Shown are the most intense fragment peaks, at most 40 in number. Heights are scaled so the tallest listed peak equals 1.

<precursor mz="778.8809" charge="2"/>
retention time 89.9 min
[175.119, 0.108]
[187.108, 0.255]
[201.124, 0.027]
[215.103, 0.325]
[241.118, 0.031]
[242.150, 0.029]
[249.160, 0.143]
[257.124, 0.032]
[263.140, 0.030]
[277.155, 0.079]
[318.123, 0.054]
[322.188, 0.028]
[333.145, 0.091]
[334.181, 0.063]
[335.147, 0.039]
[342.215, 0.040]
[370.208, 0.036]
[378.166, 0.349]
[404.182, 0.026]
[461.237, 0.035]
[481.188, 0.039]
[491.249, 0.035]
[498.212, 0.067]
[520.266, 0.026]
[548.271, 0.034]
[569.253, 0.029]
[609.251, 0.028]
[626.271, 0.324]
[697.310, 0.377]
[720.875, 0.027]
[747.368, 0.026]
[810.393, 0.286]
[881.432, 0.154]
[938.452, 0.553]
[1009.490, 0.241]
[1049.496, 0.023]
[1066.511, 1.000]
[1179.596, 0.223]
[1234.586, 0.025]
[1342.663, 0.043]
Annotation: 175.119 -> y1 +R | 335.147 -> y2 +C(+57.02) | 498.212 -> y3 +Y | 569.253 -> y4 +A | 626.271 -> y5 +G | 697.310 -> y6 +A | 810.393 -> y7 +L | 881.432 -> y8 +A | 938.452 -> y9 +G | 1009.490 -> y10 +A | 1066.511 -> y11 +G | 1179.596 -> y12 +L | 1342.663 -> y13 +Y | 215.103 -> b2 +DV | 378.166 -> b3 +Y | 491.249 -> b4 +L | 548.271 -> b5 +G | 747.368 -> b8 +AGA | 318.123 -> y2-17 | 481.188 -> y3-17 | 609.251 -> y5-17 | 187.108 -> a2 | 242.150 -> internal LGA | 249.160 -> internal YL-28 | 257.124 -> internal GAGA | 263.140 -> internal VY | 277.155 -> internal YL
Interpretation: DVYLGAGALAGAYC(+57.02)R, confident, 99%
Modified residues: carbamidomethylation on C14
Monoisotopic mass: 1555.7453 Da
Precursor mass error: +1.2 ppm
Explained intensity: 91%
Cleavages seen: 13 of 14
Neutral mass: 1555.747 Da
Order taken from the database: D1-V2

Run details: Organism(s): Bombyx mori. Proteins were proteolysed with trypsin. Measured on Orbitrap Exploris 480 (HCD).